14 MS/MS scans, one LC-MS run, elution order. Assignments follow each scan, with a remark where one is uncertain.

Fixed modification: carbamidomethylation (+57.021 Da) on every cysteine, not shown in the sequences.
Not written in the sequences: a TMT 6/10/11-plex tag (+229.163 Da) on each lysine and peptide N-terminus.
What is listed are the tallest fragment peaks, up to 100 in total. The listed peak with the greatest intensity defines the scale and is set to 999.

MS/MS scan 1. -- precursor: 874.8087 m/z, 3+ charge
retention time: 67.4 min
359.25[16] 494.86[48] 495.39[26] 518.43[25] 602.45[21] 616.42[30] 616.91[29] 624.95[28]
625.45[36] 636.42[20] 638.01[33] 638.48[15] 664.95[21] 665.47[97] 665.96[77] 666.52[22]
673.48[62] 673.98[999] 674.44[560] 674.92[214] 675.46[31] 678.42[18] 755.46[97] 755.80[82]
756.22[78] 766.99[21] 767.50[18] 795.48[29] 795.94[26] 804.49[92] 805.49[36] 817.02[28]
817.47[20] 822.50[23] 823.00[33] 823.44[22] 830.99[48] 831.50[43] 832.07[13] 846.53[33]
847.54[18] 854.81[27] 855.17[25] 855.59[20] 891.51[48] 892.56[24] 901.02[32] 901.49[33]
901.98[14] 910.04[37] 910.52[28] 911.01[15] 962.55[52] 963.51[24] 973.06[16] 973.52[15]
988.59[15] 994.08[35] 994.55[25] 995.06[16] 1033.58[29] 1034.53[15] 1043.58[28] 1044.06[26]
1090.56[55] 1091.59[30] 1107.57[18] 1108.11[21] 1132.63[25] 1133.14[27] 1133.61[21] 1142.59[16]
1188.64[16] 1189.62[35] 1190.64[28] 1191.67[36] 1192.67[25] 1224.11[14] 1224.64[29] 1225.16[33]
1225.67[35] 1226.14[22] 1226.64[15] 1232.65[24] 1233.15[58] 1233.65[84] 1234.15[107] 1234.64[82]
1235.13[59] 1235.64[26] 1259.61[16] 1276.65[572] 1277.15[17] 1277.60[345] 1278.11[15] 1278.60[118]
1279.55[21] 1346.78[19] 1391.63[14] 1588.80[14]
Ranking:
1) EYRKPVDWGAASPAVQSFR	secure
Theoretical neutral mass: 2621.4120 Da
Precursor mass error: -2.9 ppm
Bonds covered: 12 of 18
Precursor neutral mass: 2621.404 Da
Assignments: {"b1": 359.25, "b6 2+": 616.42, "y5": 636.42, "b7 2+": 673.98, "b3": 678.42, "y18 3+": 755.46, "b8 2+": 766.99, "b9 2+": 795.48, "y7": 804.49, "y7 iso1": 805.49, "b10 2+": 830.99, "y8": 891.51, "y8 iso1": 892.56, "b12 2+": 910.04, "y9": 962.55, "y9 iso1": 963.51, "b14 2+": 994.08, "y10": 1033.58, "y10 iso1": 1034.53, "b15 2+": 1043.58, "y11": 1090.56, "y11 iso1": 1091.59, "b18 2+": 1224.64, "y12": 1276.65, "b7": 1346.78}

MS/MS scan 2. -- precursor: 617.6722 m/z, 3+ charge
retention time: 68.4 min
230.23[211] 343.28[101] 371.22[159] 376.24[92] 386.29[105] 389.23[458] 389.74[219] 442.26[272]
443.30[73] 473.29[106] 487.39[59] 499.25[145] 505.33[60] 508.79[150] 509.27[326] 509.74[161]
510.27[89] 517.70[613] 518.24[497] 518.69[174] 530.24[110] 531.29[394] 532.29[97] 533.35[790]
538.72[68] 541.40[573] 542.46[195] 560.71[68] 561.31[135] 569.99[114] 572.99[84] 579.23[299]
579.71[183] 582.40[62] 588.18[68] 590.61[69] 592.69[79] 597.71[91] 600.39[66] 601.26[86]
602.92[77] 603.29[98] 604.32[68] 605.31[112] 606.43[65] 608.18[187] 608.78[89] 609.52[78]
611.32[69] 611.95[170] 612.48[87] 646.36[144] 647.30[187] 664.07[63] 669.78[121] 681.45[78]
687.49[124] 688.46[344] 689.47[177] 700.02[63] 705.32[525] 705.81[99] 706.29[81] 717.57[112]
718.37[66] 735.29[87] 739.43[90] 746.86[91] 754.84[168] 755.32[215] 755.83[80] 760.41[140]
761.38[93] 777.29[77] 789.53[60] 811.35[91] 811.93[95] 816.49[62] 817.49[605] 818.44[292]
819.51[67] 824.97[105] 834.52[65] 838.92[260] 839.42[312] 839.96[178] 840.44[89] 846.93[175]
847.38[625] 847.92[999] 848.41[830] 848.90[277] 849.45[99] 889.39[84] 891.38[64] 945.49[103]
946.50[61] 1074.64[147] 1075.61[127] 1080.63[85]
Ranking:
1) LVVFEQENFQGRR	secure
Theoretical neutral mass: 1850.0002 Da
Precursor mass error: -2.9 ppm
Bonds covered: 8 of 12
Precursor neutral mass: 1849.995 Da
Assignments: {"b1": 343.28, "y3-NH3": 371.22, "y6 2+": 389.23, "b2": 442.26, "b2 iso1": 443.30, "b6 2+": 473.29, "y4-NH3": 499.25, "y8 2+": 517.70, "b3": 541.40, "b3 iso1": 542.46, "y9 2+": 582.40, "precursor-H2O 3+": 611.95, "y5-NH3": 646.36, "b4": 688.46, "b4 iso1": 689.47, "y11 2+": 705.32, "y12 2+": 754.84, "y6": 777.29, "a5": 789.53, "b5": 817.49, "b5 iso1": 818.44, "b12 2+": 839.42, "b6": 945.49, "b6 iso1": 946.50, "b7": 1074.64, "b7 iso1": 1075.61}

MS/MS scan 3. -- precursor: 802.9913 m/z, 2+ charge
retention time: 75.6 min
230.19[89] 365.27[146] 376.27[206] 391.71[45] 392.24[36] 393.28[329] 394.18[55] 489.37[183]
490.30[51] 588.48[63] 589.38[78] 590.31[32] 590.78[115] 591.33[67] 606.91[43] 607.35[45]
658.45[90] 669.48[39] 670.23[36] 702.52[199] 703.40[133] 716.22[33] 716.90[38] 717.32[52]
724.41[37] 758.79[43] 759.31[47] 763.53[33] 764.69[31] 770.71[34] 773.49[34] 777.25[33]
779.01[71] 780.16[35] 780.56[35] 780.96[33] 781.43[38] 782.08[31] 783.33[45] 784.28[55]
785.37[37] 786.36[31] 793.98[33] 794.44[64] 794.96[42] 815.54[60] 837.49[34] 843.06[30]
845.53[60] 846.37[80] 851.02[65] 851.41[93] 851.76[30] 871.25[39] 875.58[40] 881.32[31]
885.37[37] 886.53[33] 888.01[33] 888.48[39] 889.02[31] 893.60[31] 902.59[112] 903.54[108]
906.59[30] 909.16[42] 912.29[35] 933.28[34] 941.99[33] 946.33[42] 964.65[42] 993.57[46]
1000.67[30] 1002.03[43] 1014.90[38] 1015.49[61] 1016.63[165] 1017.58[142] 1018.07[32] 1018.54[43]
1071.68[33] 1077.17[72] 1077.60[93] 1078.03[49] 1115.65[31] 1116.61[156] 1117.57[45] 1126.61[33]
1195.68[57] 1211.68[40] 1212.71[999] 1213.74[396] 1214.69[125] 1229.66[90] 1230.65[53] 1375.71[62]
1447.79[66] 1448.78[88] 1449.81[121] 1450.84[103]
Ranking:
1) YPVNSINVLK	secure
Theoretical neutral mass: 1603.9703 Da
Precursor mass error: -1.4 ppm
Bonds covered: 9 of 9
Precursor neutral mass: 1603.968 Da
Assignments: {"a1": 365.27, "y1": 376.27, "b1": 393.28, "b1 iso1": 394.18, "y2": 489.37, "b2": 490.30, "y3": 588.48, "b3": 589.38, "b3 iso1": 590.31, "y4": 702.52, "b4": 703.40, "b5-NH3": 773.49, "y5": 815.54, "y6": 902.59, "b6": 903.54, "y7": 1016.63, "b7": 1017.58, "y8": 1115.65, "b8": 1116.61, "b8 iso1": 1117.57, "b9-H2O": 1211.68, "y9": 1212.71, "y9 iso1": 1213.74, "b9": 1229.66, "b9 iso1": 1230.65}

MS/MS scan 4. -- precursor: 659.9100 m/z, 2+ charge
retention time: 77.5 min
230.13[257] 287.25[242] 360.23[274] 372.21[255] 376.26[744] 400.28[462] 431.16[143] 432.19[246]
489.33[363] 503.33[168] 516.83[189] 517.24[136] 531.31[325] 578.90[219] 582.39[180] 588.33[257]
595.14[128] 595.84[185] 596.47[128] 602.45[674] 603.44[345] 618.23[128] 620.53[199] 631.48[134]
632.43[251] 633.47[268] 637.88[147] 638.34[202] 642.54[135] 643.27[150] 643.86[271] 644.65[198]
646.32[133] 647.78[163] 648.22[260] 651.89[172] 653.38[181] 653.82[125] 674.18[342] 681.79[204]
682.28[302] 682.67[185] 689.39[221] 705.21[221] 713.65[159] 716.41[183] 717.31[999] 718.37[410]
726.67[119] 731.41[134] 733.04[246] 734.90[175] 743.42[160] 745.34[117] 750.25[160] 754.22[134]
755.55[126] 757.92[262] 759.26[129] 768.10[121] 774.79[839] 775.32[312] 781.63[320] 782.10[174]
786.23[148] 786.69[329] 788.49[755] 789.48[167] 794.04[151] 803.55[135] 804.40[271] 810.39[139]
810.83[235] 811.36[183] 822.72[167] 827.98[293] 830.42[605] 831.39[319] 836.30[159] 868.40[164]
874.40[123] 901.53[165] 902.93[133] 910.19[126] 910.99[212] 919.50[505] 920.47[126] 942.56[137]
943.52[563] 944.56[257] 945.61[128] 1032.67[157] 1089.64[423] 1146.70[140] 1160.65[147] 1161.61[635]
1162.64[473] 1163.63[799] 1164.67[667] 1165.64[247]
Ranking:
1) GLMGEIIK	secure
Theoretical neutral mass: 1317.8096 Da
Precursor mass error: -3.1 ppm
Bonds covered: 7 of 7
Precursor neutral mass: 1317.805 Da
Assignments: {"b1": 287.25, "a2": 372.21, "y1": 376.26, "b2": 400.28, "y2": 489.33, "a3": 503.33, "y7 2+": 516.83, "b3": 531.31, "b4": 588.33, "y3": 602.45, "y3 iso1": 603.44, "b5": 717.31, "b5 iso1": 718.37, "y4": 731.41, "y5": 788.49, "y5 iso1": 789.48, "b6": 830.42, "b6 iso1": 831.39, "y6-H2O": 901.53, "y6": 919.50, "y6 iso1": 920.47, "b7": 943.52, "b7 iso1": 944.56, "y7": 1032.67}

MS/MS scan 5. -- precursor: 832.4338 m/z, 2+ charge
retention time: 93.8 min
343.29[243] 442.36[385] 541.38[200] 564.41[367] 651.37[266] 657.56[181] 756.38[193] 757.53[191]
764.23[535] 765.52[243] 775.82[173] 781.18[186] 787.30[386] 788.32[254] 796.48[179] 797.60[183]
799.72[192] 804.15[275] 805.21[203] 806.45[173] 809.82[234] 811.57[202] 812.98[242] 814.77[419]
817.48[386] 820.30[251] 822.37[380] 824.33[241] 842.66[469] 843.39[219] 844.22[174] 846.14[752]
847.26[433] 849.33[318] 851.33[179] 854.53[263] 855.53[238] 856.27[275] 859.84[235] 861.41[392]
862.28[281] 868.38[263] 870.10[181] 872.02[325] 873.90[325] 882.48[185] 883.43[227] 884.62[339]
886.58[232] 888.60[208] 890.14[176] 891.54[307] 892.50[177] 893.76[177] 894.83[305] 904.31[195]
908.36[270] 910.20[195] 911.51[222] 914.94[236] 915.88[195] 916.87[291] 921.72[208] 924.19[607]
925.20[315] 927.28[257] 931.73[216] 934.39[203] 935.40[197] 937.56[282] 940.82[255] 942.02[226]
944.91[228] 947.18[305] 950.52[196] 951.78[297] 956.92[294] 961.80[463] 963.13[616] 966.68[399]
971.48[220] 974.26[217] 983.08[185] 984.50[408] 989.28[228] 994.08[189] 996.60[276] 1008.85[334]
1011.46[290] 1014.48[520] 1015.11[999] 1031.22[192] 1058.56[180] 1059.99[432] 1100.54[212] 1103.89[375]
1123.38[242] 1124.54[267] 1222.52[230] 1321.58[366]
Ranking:
1) IVVWDEEGFQGR	probable
Theoretical neutral mass: 1662.8569 Da
Precursor mass error: -2.3 ppm
Bonds covered: 7 of 11
Precursor neutral mass: 1662.853 Da
Assignments: {"b1": 343.29, "b2": 442.36, "b3": 541.38, "y5": 564.41, "y7": 822.37, "b5": 842.66, "y8": 937.56, "b6": 971.48, "b7": 1100.54, "y9": 1123.38, "y10": 1222.52, "y11": 1321.58}

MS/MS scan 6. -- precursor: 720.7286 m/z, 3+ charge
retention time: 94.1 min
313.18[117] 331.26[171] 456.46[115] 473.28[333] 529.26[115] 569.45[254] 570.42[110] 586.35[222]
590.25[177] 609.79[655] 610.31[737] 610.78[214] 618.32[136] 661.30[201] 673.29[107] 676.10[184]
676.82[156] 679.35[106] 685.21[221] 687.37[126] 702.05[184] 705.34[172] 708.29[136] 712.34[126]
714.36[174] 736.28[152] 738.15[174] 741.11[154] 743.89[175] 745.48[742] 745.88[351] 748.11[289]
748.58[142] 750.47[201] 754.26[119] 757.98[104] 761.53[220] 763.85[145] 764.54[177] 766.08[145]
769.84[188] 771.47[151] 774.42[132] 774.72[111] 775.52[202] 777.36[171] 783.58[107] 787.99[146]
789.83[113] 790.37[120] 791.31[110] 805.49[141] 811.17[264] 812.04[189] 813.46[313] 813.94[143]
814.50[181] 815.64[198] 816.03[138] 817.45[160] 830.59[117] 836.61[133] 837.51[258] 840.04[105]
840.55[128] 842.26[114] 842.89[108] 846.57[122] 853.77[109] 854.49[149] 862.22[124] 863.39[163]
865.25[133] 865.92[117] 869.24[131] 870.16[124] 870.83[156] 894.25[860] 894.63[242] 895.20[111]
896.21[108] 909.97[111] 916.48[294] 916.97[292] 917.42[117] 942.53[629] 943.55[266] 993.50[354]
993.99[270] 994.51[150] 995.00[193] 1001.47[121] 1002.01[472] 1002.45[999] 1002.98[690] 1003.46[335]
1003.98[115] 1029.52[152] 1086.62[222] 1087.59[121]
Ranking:
1) VGSIQVESGPWLAFERR	secure
Theoretical neutral mass: 2159.1690 Da
Precursor mass error: -2.3 ppm
Bonds covered: 10 of 16
Precursor neutral mass: 2159.164 Da
Assignments: {"y2-H2O": 313.18, "y2": 331.26, "b3": 473.28, "b4": 586.35, "y4-NH3": 590.25, "y10 2+": 610.31, "y5-NH3": 661.30, "b5": 714.36, "y6-NH3": 774.42, "y13 2+": 787.99, "b6": 813.46, "y16 2+": 916.48, "b7": 942.53, "b7 iso1": 943.55, "b16 2+": 993.50, "b8": 1029.52, "b9": 1086.62, "b9 iso1": 1087.59}

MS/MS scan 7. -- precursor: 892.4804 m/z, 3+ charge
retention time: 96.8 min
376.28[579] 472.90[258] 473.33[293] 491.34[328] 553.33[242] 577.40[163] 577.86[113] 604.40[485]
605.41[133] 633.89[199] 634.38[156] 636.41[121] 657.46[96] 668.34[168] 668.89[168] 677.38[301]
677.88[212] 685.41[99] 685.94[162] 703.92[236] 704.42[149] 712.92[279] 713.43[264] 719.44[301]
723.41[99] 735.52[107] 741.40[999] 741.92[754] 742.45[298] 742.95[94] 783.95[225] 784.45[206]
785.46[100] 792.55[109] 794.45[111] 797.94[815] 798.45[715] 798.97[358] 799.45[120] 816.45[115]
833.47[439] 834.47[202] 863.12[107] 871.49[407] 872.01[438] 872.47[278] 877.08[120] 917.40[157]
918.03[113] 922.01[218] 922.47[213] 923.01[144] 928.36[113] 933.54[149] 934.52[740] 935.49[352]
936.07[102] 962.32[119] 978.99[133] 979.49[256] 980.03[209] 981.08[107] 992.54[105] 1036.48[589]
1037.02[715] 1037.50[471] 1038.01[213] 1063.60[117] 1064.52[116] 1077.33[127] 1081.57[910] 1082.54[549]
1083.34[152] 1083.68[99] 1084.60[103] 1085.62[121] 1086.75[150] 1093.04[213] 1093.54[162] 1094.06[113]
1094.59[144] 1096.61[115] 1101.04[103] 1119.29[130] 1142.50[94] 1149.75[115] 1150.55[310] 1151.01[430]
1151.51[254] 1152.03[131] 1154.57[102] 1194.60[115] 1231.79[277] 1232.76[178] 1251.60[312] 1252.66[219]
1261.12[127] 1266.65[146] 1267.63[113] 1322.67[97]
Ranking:
1) RANNTFYGLSAGIFTNDIDK	secure
Theoretical neutral mass: 2674.4121 Da
Precursor mass error: +2.7 ppm
Bonds covered: 15 of 19
Precursor neutral mass: 2674.419 Da
Assignments: {"y1": 376.28, "y2-H2O": 473.33, "y2": 491.34, "b3-H2O": 553.33, "b8 2+": 577.40, "y3": 604.40, "y3 iso1": 605.41, "b9 2+": 633.89, "a4": 657.46, "b4-NH3 or b10-H2O 2+": 668.34, "b10 2+": 677.38, "b4": 685.41, "b11 2+": 712.92, "y4": 719.44, "b12 2+": 741.40, "b13 2+": 797.94, "y5-NH3": 816.45, "y5": 833.47, "y5 iso1": 834.47, "b14 2+": 871.49, "b15 2+": 922.01, "b6": 933.54, "y6": 934.52, "y6 iso1": 935.49, "b16 2+": 978.99, "b17 2+": 1037.02, "y7-H2O": 1063.60, "y7": 1081.57, "y7 iso1": 1082.54, "b18 2+": 1093.04, "b7": 1096.61, "b19 2+": 1151.01, "y8": 1194.60, "y9": 1251.60, "y9 iso1": 1252.66, "b9": 1266.65, "b9 iso1": 1267.63, "y10": 1322.67}

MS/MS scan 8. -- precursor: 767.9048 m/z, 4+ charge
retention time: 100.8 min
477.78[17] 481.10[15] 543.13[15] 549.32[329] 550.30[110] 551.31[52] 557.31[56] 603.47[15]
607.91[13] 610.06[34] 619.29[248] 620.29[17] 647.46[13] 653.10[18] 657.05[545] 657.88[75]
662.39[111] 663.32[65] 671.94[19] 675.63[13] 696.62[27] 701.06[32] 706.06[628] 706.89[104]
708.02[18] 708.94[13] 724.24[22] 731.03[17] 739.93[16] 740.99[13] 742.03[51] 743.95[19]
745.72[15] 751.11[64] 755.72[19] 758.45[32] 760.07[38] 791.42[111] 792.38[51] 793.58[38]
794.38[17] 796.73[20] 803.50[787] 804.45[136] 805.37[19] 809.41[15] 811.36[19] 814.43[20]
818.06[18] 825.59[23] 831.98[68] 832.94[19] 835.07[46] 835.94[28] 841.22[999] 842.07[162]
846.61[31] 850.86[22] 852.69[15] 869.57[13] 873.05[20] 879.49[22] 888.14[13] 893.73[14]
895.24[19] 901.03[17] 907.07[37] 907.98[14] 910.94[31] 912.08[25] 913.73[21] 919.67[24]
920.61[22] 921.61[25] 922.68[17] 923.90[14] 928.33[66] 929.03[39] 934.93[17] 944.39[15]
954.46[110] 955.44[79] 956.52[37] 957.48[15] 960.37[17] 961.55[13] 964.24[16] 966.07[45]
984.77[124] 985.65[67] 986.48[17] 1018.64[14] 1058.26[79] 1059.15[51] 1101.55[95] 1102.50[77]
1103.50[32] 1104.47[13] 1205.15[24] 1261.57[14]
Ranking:
1) EVHSCKVLEGAWIFYELPNYR	secure
Theoretical neutral mass: 3067.5995 Da
Precursor mass error: -3.1 ppm
Bonds covered: 7 of 20
Precursor neutral mass: 3067.590 Da
Assignments: {"y4": 549.32, "y4 iso1": 550.30, "b12 3+": 619.29, "b13 3+": 657.05, "y5": 662.39, "y10 2+": 701.06, "b14 3+": 706.06, "y6": 791.42, "y6 iso1": 792.38, "b16 3+": 803.50, "b17 3+": 841.22, "y7": 954.46, "y7 iso1": 955.44, "b13 2+": 984.77, "b14 2+": 1058.26, "y8": 1101.55, "y8 iso1": 1102.50}

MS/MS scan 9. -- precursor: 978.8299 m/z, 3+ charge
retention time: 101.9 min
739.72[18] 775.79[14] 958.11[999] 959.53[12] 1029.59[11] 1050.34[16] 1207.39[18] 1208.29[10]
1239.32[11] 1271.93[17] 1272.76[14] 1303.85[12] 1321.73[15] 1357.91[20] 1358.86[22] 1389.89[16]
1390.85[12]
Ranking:
1) VEGGTWAVYERPNFAGYM(ox)YILPR	uncertain
Precursor neutral mass: 2933.468 Da
Assignments: no assignments

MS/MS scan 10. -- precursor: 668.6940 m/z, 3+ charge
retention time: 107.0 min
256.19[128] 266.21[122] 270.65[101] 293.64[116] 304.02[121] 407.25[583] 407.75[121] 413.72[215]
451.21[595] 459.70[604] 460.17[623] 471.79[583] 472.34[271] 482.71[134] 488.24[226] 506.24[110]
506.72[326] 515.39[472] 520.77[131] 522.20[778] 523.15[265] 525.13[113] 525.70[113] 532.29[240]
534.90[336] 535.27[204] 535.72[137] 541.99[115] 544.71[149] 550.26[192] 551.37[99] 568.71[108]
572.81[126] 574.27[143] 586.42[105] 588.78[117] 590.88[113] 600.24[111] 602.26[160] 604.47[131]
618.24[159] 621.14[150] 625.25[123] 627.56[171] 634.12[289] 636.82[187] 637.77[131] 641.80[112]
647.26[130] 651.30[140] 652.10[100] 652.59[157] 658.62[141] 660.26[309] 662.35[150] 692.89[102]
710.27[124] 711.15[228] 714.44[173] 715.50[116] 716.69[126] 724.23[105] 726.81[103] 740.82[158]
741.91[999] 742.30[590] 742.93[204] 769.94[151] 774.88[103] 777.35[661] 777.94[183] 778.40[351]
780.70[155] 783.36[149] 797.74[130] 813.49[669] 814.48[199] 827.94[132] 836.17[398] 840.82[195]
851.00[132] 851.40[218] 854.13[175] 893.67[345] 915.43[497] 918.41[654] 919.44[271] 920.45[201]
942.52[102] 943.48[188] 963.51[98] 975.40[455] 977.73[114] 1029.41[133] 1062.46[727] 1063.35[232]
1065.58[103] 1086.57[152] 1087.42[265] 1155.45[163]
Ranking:
1) VGSIQVESGPWLAFER	secure
Theoretical neutral mass: 2003.0679 Da
Precursor mass error: -3.9 ppm
Bonds covered: 9 of 15
Precursor neutral mass: 2003.060 Da
Assignments: {"y2": 304.02, "y3": 451.21, "y7 2+": 459.70, "y8 2+": 488.24, "b8 2+": 515.39, "y4": 522.20, "y4 iso1": 523.15, "b9-H2O 2+": 534.90, "y5-NH3": 618.24, "b5": 714.44, "b12 2+": 741.91, "b13 2+": 777.35, "b6": 813.49, "b6 iso1": 814.48, "b14 2+": 851.00, "b15 2+": 915.43, "y7": 918.41, "y7 iso1": 919.44, "b7": 942.52, "y8": 975.40, "y9": 1062.46, "y9 iso1": 1063.35, "b9": 1086.57}

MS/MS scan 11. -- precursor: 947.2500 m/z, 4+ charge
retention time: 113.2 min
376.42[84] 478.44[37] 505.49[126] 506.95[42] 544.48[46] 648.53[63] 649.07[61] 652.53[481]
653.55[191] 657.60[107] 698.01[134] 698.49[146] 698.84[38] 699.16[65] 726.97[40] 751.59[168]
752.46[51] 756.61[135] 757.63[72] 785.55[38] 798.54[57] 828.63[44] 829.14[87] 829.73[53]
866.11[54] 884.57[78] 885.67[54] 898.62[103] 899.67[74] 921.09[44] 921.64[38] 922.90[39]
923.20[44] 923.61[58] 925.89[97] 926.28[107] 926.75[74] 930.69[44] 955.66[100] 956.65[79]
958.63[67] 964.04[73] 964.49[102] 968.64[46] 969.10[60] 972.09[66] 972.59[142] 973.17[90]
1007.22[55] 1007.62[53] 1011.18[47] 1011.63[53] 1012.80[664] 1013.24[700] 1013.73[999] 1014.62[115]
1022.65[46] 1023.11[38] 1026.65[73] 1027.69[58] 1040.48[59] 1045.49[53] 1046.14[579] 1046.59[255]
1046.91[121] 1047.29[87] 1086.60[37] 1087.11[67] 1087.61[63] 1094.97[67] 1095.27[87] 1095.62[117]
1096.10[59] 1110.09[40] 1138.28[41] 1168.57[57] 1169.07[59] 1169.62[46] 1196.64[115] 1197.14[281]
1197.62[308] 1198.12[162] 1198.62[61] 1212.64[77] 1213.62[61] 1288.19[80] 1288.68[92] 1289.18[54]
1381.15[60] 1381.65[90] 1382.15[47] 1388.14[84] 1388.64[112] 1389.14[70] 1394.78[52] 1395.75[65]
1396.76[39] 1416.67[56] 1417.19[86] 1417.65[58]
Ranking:
1) AGSVLVQAGPWVGYEQANCKGEQFVFEK	secure
Theoretical neutral mass: 3784.9856 Da
Precursor mass error: -3.9 ppm
Bonds covered: 12 of 27
Precursor neutral mass: 3784.971 Da
Assignments: {"y1": 376.42, "y2": 505.49, "b4": 544.48, "y3": 652.53, "y3 iso1": 653.55, "b5": 657.60, "b12 2+": 698.01, "y4": 751.59, "y4 iso1": 752.46, "b6": 756.61, "b6 iso1": 757.63, "y5": 898.62, "y5 iso1": 899.67, "y19 3+": 925.89, "b8": 955.66, "b9": 1012.80, "y6": 1026.65, "y6 iso1": 1027.69, "y16 2+": 1196.64, "y19 2+": 1388.14}

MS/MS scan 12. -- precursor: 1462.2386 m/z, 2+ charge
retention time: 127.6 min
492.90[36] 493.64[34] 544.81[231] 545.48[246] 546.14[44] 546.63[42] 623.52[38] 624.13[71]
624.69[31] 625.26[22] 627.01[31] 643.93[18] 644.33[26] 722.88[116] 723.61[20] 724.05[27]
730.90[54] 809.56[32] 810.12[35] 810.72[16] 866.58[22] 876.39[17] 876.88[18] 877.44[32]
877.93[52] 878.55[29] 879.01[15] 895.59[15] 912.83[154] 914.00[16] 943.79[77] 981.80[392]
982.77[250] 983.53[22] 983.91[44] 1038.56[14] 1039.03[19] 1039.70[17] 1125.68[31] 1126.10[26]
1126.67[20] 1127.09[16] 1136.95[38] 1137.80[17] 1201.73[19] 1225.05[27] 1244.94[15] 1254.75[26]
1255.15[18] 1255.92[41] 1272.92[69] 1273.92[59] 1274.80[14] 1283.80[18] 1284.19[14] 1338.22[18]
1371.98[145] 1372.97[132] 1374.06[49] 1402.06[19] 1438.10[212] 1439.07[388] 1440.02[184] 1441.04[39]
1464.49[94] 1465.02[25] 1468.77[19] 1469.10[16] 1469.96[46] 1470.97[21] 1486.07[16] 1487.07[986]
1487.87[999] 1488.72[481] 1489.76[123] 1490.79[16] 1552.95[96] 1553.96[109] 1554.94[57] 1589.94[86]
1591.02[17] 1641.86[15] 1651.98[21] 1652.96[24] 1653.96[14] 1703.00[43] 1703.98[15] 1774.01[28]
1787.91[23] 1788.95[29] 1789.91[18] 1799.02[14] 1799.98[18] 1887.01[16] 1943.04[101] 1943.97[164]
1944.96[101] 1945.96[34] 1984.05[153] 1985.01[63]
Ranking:
1) YVMVSGDGSFVDPGFCVFSVPAK	secure
Theoretical neutral mass: 2922.4702 Da
Precursor mass error: -2.6 ppm
Bonds covered: 14 of 22
Precursor neutral mass: 2922.463 Da
Assignments: {"y3": 544.81, "b3": 623.52, "b4": 722.88, "y5": 730.90, "b5": 809.56, "b6": 866.58, "y6": 877.93, "y15 2+": 943.79, "b7": 981.80, "b7 iso1": 982.77, "b9": 1125.68, "y8": 1136.95, "y8 iso1": 1137.80, "b10-H2O": 1254.75, "b10": 1272.92, "b10 iso1": 1273.92, "b11": 1371.98, "b11 iso1": 1372.97, "y11": 1438.10, "b12": 1487.07, "y12": 1552.95, "y12 iso1": 1553.96, "y13": 1651.98, "y13 iso1": 1652.96, "y16": 1943.04}

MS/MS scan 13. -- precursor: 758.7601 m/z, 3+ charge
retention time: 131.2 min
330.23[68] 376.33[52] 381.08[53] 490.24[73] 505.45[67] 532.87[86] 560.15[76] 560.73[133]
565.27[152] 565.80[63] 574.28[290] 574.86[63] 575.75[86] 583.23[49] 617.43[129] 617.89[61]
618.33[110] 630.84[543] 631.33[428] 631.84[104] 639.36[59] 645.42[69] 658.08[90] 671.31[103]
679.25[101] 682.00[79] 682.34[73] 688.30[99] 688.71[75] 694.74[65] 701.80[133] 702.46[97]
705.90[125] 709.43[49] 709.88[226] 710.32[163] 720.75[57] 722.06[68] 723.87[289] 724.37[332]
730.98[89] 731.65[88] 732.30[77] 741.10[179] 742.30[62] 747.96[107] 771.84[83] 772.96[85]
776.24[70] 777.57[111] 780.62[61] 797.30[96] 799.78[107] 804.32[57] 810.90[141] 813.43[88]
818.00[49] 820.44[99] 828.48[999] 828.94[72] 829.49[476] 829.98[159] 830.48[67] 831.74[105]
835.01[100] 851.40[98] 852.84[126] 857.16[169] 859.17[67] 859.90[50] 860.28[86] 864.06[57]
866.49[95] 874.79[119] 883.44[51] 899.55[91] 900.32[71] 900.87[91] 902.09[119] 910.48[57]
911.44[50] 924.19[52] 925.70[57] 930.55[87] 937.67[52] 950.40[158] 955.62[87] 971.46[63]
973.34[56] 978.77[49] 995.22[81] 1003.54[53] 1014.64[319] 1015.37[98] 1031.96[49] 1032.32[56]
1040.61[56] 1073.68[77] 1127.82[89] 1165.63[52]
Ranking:
1) GNEFVFSHLWPLIEK	secure
Theoretical neutral mass: 2273.2614 Da
Precursor mass error: -1.3 ppm
Bonds covered: 8 of 14
Precursor neutral mass: 2273.258 Da
Assignments: {"y1": 376.33, "b8 2+": 574.28, "b9 2+": 630.84, "b10 2+": 724.37, "b5": 776.24, "y11 2+": 799.78, "y5": 828.48, "b12 2+": 828.94, "y13 2+": 937.67, "y6": 1014.64, "y7": 1127.82}

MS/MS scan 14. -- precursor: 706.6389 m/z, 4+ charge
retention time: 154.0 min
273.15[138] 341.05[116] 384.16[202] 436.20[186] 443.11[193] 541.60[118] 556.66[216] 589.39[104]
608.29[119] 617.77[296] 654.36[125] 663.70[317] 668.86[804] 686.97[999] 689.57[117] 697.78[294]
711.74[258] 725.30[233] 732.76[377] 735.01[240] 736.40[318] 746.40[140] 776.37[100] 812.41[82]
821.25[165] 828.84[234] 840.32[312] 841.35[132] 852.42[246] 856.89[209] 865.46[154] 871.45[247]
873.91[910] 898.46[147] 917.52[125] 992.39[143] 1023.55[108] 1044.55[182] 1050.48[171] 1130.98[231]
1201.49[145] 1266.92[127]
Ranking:
1) IPADVDPLAITSSLSSDGVLTVNGPR	uncertain
Precursor neutral mass: 2822.526 Da
Assignments: {"y4": 443.11, "b4-H2O": 608.29, "b5": 725.30, "b13-H2O 2+": 746.40, "a6 or b14 2+": 812.41, "b6": 840.32, "b6 iso1": 841.35, "y17 2+": 852.42, "y20 2+": 992.39, "b8": 1050.48, "y12": 1201.49}

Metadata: Organisms in this study: Homo sapiens and Bos taurus. Recorded for this sample: material: eye lens; extract: tryptic peptides, high-pH reversed-phase fraction; fraction: 4. Protease for the digest: trypsin. MS2 spectra: CID, acquired on Orbitrap Fusion Lumos. Low-resolution MS/MS; allow 0.5 m/z on fragment masses.